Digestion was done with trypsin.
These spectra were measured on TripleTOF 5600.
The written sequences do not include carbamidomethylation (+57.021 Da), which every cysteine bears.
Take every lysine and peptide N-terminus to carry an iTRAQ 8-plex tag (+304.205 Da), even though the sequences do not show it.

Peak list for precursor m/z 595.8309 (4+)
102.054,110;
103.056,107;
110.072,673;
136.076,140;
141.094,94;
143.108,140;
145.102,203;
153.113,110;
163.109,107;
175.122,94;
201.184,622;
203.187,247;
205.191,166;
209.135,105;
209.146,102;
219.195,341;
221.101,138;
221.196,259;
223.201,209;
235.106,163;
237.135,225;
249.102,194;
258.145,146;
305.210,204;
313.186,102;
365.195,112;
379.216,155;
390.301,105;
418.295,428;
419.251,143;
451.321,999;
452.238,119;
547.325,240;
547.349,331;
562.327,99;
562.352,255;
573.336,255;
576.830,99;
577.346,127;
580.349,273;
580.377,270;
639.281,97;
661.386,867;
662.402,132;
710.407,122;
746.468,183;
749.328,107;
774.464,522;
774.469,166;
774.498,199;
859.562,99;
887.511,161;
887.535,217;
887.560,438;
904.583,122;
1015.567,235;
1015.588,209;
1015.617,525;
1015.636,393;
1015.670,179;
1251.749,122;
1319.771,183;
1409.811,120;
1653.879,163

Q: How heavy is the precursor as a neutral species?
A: It comes to 2379.294 Da, via (m/z − 1.00728) × 4.

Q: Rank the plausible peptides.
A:
- LENLLQHVSAEDFEK	99%

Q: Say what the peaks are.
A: 110.07 = imm(H); 258.15 = int(VSA); 365.20 = int(QHV); 390.30 = a1+; 418.30 = b1+; 451.32 = y1+; 547.35 = b2+; 562.35 = y2-H2O+; 576.83 = b7++; 661.39 = b3+; 710.41 = y3-NH3+; 774.46 = b4+; 859.56 = a5+; 887.56 = b5+; 1015.62 = b6+; 1251.75 = b8+; 1409.81 = b10+; 1653.88 = b12+

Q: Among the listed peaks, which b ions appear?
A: b1, b2, b3, b4, b5, b6, b7, b8, b10 and b12.

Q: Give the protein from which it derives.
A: Dedicator of cytokinesis 8 (DOCK8, A0ABI7ZA26), residues 210 to 224.

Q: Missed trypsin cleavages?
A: No.

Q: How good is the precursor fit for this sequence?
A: The calculated m/z is 595.8297, so the error is +2.1 ppm.